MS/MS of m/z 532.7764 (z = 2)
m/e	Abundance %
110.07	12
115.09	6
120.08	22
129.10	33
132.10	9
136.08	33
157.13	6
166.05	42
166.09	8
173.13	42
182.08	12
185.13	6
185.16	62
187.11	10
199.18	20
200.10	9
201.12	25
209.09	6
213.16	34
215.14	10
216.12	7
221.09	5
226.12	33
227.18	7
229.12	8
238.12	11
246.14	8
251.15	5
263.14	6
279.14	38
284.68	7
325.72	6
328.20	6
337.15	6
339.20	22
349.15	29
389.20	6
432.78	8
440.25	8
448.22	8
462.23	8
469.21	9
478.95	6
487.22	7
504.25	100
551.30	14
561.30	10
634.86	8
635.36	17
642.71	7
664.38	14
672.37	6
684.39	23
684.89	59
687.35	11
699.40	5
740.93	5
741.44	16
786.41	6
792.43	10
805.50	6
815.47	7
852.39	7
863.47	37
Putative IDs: {"IVYGQPQLM(+15.99)": 0.99}
Chemical formula: C48H77N11O14S
Bond coverage: 4 of 8
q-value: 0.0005
Taxon: Homo sapiens
Precursor neutral mass: 1063.538 Da
Residues the ladder does not order: I1-V2, Y3-Q5, P6-Q7
What each peak is: 166.05 = y1; 279.14 = y2; 504.25 = y4; 852.39 = y7; 213.16 = b2; 561.30 = b5; 786.41 = b7; 215.14 = y2-CH4SO; 440.25 = y4-CH4SO; 487.22 = y4-NH3; 185.16 = a2; 339.20 = PQL internal; 349.15 = YGQ internal; 448.22 = VYGQ internal; 136.08 = imm. Y
Looks chimeric with: TVAQITQRF, 2+, precursor 532.30. Ions: 166.09 = y1; 201.12 = b2; 551.30 = y4; 664.38 = y5; 792.43 = y6; 863.47 = y7

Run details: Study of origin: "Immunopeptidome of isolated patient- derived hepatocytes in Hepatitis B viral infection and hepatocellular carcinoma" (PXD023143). The biological source of the sample is Homo sapiens. Enzyme field: none; sample not digested. Recorded with HCD fragmentation (instrument: Orbitrap Fusion Lumos).